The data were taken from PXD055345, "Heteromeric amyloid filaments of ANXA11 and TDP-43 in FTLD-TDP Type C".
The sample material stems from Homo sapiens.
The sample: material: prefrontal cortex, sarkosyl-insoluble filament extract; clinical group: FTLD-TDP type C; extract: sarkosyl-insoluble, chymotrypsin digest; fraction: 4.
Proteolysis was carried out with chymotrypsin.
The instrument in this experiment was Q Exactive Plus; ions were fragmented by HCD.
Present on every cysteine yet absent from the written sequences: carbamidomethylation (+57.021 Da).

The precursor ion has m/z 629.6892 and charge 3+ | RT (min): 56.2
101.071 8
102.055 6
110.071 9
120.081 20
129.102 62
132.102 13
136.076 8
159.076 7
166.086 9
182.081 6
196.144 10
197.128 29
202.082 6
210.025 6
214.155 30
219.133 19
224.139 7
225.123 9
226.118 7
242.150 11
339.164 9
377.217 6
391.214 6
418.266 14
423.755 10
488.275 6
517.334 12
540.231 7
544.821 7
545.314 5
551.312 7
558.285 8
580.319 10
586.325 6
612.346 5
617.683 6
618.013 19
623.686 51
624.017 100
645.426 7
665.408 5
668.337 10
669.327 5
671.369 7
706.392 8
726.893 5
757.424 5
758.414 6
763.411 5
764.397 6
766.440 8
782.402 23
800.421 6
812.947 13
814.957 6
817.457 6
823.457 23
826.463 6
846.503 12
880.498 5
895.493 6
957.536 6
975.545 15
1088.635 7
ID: QLNSDKIIESNKVKASL
Probability: 99%
Modifications: none
Chemical formula: C81H143N23O28
Calculated mass: 1886.0473 Da
Intensity explained: 59%
Protein: Alpha-methylacyl-CoA racemase (AMACR, Q9UHK6)
Measured neutral mass: 1886.046 Da
Assigned peaks: [(101.071, "a1"), (102.055, "imm. E"), (132.102, "y1"), (159.076, "internal-AS"), (202.082, "internal-NS"), (214.155, "a2"), (219.133, "y2"), (224.139, "b2-H2O"), (225.123, "b2-NH3"), (242.150, "b2"), (339.164, "b3-NH3"), (391.214, "b7-H2O 2+"), (418.266, "y4"), (423.755, "y8 2+"), (488.275, "y9 2+"), (517.334, "y5"), (544.821, "y10 2+"), (623.686, "precursor-H2O 3+"), (624.017, "precursor-NH3 3+"), (645.426, "y6"), (665.408, "y12 2+"), (668.337, "b6-H2O"), (669.327, "b6-NH3"), (726.893, "b13-NH3 2+"), (757.424, "y14-H2O 2+"), (766.440, "y14 2+"), (782.402, "b7-NH3"), (823.457, "y15 2+"), (846.503, "y8"), (895.493, "b8-NH3"), (957.536, "y9-H2O"), (975.545, "y9"), (1088.635, "y10")]